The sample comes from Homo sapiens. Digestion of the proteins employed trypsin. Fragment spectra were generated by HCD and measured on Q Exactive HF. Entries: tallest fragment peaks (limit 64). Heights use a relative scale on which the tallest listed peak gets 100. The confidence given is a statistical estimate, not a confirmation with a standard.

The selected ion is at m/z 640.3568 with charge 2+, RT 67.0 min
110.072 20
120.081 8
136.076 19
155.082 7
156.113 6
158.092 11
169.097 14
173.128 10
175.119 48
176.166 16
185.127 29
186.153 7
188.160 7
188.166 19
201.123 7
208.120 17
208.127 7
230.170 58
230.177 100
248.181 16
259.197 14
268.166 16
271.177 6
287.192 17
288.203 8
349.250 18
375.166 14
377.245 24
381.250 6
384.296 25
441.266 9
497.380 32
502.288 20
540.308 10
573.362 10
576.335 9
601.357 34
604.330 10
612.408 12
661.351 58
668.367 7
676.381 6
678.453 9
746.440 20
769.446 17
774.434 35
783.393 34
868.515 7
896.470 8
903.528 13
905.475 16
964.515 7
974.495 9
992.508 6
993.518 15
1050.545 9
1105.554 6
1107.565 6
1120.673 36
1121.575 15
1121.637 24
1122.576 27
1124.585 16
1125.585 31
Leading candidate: [TMT6plex]-GPGYGIMSIR (prob. 99%)
Mods: a TMT 6/10/11-plex tag on the N-terminus
Molecular formula: C54[13C]4H95N14[15N]O15S
Precursor mass error: +2.6 ppm
Explained intensity: 35%
Cleavages seen: 9 of 9
Protein match: 2-oxoisovalerate dehydrogenase subunit alpha, mitochondrial (BCKDHA, P12694)
Residues: 288-297
Protein's organism: Homo sapiens
Peaks accounted for:
m/z 136.076: imm Y
m/z 158.092: y1-NH3
m/z 175.119: y1
m/z 230.170: cleaved tag
m/z 259.197: a1
m/z 271.177: y2-NH3
m/z 287.192: b1
m/z 288.203: y2
m/z 375.166: internal PGYG
m/z 441.266: b3
m/z 576.335: a4
m/z 604.330: b4
m/z 661.351: b5
m/z 676.381: y6
m/z 746.440: a6
m/z 774.434: b6
m/z 896.470: y8
m/z 905.475: b7
m/z 964.515: a8
m/z 974.495: b8-H2O
m/z 992.508: b8
m/z 993.518: y9